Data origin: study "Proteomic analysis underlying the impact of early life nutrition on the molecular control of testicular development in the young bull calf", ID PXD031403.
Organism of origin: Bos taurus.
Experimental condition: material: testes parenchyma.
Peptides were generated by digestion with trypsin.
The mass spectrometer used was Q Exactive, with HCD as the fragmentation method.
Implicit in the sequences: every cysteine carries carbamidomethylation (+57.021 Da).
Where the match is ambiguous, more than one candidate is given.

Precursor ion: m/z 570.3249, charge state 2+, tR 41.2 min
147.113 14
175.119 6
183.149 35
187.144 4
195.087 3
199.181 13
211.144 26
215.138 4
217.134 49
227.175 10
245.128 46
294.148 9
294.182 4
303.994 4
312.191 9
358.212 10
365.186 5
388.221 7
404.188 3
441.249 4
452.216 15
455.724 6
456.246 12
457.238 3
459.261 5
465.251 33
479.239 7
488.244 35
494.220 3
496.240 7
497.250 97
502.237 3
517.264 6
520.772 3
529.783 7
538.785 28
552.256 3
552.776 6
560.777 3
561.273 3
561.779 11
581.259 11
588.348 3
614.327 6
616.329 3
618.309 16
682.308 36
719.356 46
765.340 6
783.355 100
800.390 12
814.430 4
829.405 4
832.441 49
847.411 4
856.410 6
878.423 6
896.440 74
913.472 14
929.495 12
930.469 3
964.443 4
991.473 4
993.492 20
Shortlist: {"ILLGEGPANQK": "55%"}
Fragment matches:
147.113 14 y1
175.119 6 ?
183.149 35 ?
187.144 4 ?
195.087 3 ?
199.181 13 a2
211.144 26 ?
215.138 4 ?
217.134 49 ?
227.175 10 b2
245.128 46 ?
294.148 9 ?
294.182 4 ?
303.994 4 ?
312.191 9 ?
358.212 10 ?
365.186 5 ?
388.221 7 ?
404.188 3 ?
441.249 4 ?
452.216 15 ?
455.724 6 ?
456.246 12 ?
457.238 3 y9++
459.261 5 ?
465.251 33 ?
479.239 7 ?
488.244 35 ?
494.220 3 ?
496.240 7 ?
497.250 97 ?
502.237 3 ?
517.264 6 ?
520.772 3 ?
529.783 7 ?
538.785 28 ?
552.256 3 ?
552.776 6 ?
560.777 3 ?
561.273 3 ?
561.779 11 ?
581.259 11 ?
588.348 3 ?
614.327 6 y6
616.329 3 ?
618.309 16 ?
682.308 36 ?
719.356 46 ?
765.340 6 ?
783.355 100 y8-NH3
800.390 12 y8
814.430 4 ?
829.405 4 ?
832.441 49 ?
847.411 4 ?
856.410 6 ?
878.423 6 ?
896.440 74 y9-NH3
913.472 14 y9
929.495 12 ?
930.469 3 ?
964.443 4 ?
991.473 4 ?
993.492 20 ?